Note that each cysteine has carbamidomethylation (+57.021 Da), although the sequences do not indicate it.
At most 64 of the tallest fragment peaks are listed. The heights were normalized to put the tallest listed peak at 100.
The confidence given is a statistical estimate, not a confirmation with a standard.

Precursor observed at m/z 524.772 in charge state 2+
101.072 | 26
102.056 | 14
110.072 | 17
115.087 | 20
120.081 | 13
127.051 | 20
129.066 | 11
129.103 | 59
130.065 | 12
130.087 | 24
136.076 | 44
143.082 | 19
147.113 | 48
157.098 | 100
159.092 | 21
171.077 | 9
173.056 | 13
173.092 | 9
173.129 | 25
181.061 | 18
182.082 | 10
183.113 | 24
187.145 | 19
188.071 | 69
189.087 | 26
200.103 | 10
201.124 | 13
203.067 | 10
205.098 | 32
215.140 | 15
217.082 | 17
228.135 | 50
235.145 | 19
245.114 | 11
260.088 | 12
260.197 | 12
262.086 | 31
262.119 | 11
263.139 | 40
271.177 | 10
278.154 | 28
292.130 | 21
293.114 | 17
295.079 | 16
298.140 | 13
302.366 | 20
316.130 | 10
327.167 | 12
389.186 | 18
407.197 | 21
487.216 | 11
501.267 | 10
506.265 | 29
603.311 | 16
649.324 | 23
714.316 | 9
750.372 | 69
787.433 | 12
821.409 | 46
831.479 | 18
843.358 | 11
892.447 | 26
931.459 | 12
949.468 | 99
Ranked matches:
- VGAATE[Methyl]VEMK | highly likely, 90%
Elemental formula: C44H77N11O16S; Monoisotopic mass: 1047.5270 Da; Bonds covered: 9 of 9
Annotated peaks:
- internal GA-CO, 101.07
- immonium E, 102.06
- internal AA-CO, 115.09
- internal GA, 129.07
- a2, 129.10
- y1-NH3, 130.09
- internal AA, 143.08
- y1, 147.11
- b2, 157.10
- internal AT, 173.09
- internal GAA, 200.10
- b3, 228.14
- internal TE[Methyl], 245.11
- y2, 278.15
- y3-H2O, 389.19
- y3, 407.20
- y4, 506.27
- y5, 649.32
- y6, 750.37
- y7, 821.41
- y8, 892.45
- y9-H2O, 931.46
- y9, 949.47

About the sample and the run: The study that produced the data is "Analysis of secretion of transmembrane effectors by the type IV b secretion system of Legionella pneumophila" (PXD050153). Sample organism: Legionella pneumophila. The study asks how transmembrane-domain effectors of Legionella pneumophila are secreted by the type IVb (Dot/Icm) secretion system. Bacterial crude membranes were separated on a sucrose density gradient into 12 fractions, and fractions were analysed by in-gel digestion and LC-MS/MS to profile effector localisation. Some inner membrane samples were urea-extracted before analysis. The proteins were cleaved with trypsin. MS/MS on Q Exactive, fragmentation by HCD.